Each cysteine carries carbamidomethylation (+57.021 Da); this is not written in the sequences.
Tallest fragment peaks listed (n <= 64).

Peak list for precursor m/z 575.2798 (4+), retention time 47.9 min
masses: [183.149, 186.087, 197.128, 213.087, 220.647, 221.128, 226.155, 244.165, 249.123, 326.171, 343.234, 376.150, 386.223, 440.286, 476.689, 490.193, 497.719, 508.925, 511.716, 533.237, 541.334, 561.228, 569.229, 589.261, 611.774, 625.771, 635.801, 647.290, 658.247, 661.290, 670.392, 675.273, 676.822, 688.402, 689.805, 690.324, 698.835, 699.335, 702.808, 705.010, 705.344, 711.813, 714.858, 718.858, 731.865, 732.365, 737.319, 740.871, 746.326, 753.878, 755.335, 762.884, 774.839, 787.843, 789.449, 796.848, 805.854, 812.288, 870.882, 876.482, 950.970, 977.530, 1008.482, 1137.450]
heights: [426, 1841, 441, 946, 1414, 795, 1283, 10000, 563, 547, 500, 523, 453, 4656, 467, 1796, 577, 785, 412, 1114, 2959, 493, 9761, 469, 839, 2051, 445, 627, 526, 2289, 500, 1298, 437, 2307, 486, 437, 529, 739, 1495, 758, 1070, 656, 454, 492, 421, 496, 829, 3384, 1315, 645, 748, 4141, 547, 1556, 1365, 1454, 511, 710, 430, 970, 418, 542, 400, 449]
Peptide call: NAPDYNVPIDIATSTFTPVPK with a calcium ion in place of two protons (+37.947 Da); the site is not settled
P(correct): 90%
Taxon: Chaetomium thermophilum
Neutral mass: 2297.090 Da
Peak annotations:
| m/z | ion |
|---|---|
| 186.087 | b2 |
| 197.128 | internal VP |
| 213.087 | internal PD |
| 220.647 | y4^2 |
| 221.128 | internal TF-28 |
| 226.155 | y2-18 |
| 244.165 | y2 |
| 249.123 | internal TF |
| 343.234 | y3 |
| 376.150 | internal PDY |
| 386.223 | y7-18^2 |
| 440.286 | y4 |
| 490.193 | internal PDYN |
| 533.237 | a5 |
| 541.334 | y5 |
| 561.228 | b5 |
| 589.261 | internal PDYNV |
| 658.247 | b6-17 |
| 670.392 | y6-18 |
| 675.273 | b6 |
| 688.402 | y6 |
| 753.878 | y14-18^2 |
| 762.884 | y14^2 |
| 789.449 | y7 |
| 876.482 | y8 |
| 950.970 | y17^2 |
| 977.530 | y9 |
| 1008.482 | y18^2 |
| 1137.450 | b10 |

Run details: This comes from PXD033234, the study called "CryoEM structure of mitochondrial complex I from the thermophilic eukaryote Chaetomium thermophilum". Sample from Thermochaetoides thermophila. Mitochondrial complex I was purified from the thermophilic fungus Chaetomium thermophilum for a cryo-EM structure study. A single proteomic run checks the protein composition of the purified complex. The digestion used trypsin. Fragmentation was carried out by HCD, with Orbitrap Fusion Lumos as the instrument.